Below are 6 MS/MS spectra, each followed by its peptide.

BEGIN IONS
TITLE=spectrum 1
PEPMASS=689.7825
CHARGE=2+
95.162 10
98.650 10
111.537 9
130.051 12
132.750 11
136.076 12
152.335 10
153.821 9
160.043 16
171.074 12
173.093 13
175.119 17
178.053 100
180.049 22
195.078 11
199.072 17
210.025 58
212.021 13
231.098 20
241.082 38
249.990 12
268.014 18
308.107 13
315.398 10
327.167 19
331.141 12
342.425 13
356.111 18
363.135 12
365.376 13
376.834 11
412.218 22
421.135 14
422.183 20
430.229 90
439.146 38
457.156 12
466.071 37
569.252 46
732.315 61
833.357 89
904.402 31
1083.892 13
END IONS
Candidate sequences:
1. EEDTATYFC(+57.02)SR - 99%
PTMs: carbamidomethylation on C9
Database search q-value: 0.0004
Ion assignments:
833.357: y6
732.315: y5
569.252: y4
241.082: b2-H2O
904.402: y7
422.183: y3
231.098: a2
356.111: b3-H2O
175.119: y1
457.156: b4-H2O
136.076: Imm-Y

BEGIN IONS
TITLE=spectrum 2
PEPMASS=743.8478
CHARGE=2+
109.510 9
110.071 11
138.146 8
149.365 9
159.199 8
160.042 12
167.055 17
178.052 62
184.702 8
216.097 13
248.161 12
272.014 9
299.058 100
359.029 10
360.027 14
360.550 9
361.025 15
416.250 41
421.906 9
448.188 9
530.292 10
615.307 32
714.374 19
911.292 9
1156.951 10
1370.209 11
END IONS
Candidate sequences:
1. NTNNNQSPSNPATK - 90%
PTMs: none
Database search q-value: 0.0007
Ion assignments:
416.250: y4
714.374: y7
216.097: b2
248.161: y2
530.292: y5

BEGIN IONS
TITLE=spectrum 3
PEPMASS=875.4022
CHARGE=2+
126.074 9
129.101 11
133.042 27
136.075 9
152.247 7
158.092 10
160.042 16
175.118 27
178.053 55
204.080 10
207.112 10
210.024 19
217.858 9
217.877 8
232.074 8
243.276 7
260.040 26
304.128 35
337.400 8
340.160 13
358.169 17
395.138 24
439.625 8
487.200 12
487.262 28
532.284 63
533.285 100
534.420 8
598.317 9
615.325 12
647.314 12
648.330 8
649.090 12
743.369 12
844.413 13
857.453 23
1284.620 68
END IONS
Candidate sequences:
1. AYC(+57.02)APNQTTQQGPSAR - 90%
PTMs: carbamidomethylation on C3
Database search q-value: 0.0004
Ion assignments:
1284.620: y12
487.262: y5
133.042: Imm-C(cam)
175.118: y1
395.138: b3
358.169: internal-TQQ
844.413: y8
340.160: internal-PNQ
743.369: y7
615.325: y6
207.112: a2
158.092: y1-NH3
136.075: Imm-Y

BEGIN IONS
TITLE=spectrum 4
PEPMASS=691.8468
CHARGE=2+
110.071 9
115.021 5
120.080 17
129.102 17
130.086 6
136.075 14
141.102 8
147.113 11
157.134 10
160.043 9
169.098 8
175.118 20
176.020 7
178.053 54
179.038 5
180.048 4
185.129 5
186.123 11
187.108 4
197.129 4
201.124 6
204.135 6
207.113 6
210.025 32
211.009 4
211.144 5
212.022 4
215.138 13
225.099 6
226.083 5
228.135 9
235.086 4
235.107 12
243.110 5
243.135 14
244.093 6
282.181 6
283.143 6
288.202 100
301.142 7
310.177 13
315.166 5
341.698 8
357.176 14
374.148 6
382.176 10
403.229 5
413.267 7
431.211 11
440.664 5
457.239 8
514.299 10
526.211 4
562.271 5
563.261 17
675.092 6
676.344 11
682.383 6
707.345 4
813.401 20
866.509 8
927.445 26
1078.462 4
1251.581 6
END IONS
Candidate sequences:
1. IENVNHLC(+57.02)DLR - 99%
PTMs: carbamidomethylation on C8
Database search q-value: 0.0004
Ion assignments:
288.202: y2
927.445: y7
175.118: y1
813.401: y6
563.261: y4
243.135: b2
357.176: b3
215.138: a2
676.344: y5
110.071: Imm-H
1251.581: y10-H2O
403.229: y3
562.271: y9-NH3++
707.345: b6
1078.462: b9-NH3

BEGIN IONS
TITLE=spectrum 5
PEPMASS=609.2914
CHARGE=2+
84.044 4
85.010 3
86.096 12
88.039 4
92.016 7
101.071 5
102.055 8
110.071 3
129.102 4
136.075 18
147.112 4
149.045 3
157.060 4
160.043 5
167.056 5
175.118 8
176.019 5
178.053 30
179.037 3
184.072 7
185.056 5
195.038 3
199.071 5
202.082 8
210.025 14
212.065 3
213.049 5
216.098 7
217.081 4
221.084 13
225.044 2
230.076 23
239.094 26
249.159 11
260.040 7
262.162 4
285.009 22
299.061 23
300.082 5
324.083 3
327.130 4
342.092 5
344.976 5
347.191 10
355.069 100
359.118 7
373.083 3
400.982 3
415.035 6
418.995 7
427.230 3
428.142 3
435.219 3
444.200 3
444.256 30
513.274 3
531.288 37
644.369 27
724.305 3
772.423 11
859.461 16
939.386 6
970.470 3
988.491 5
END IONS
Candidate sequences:
1. NDESQLSPATR - 99%
PTMs: none
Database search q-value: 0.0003
Ion assignments:
531.288: y5
444.256: y4
644.369: y6
230.076: b2
859.461: y8
86.096: Imm-L/I
772.423: y7
202.082: a2
175.118: y1
102.055: Imm-E
359.118: b3
101.071: Imm-Q
342.092: b3-NH3
213.049: b2-NH3
88.039: Imm-D
84.044: Imm-E-H2O
428.142: b4-H2O
427.230: y4-NH3
513.274: y5-H2O
212.065: b2-H2O

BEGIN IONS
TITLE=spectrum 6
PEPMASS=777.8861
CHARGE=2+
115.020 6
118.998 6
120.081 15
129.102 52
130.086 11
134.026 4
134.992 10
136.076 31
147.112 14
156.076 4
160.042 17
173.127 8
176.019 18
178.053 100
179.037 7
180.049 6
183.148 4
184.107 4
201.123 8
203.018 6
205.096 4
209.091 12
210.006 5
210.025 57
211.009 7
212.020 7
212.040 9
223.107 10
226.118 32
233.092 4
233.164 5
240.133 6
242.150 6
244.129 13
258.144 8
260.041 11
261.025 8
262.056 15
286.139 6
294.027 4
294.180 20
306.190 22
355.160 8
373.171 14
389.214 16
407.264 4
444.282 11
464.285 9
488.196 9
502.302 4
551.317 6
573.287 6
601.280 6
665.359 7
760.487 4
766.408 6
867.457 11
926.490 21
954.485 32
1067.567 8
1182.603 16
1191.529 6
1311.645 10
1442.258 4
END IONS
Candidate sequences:
1. DKEDLSTTNSGLFK - 99%
PTMs: none
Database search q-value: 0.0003
Ion assignments:
129.102: y1-H2O
226.118: b2-H2O
954.485: y9
294.180: y2
1182.603: y11
120.081: Imm-F
147.112: y1
373.171: b3
244.129: b2
867.457: y8
130.086: y1-NH3
1311.645: y12
464.285: y4
488.196: b4
355.160: b3-H2O
1067.567: y10
258.144: internal-SGL
665.359: y6
601.280: b5
766.408: y7
551.317: y5
573.287: a5
240.133: internal-SGL-H2O
407.264: y3

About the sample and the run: Origin (species): Mus musculus. The study examines how loss of the IQ-motif protein IQCN causes sperm head defects and fertilization failure. Calmodulin was immunoprecipitated from testes of wild-type and Iqcn knockout mice (two per group) and co-precipitated proteins were quantified label-free by LC-MS to find calmodulin-binding proteins altered by IQCN loss. Digestion enzyme: trypsin. Instrument | Q Exactive HF. Charge deconvolution was applied to those fragments whose charge was readable.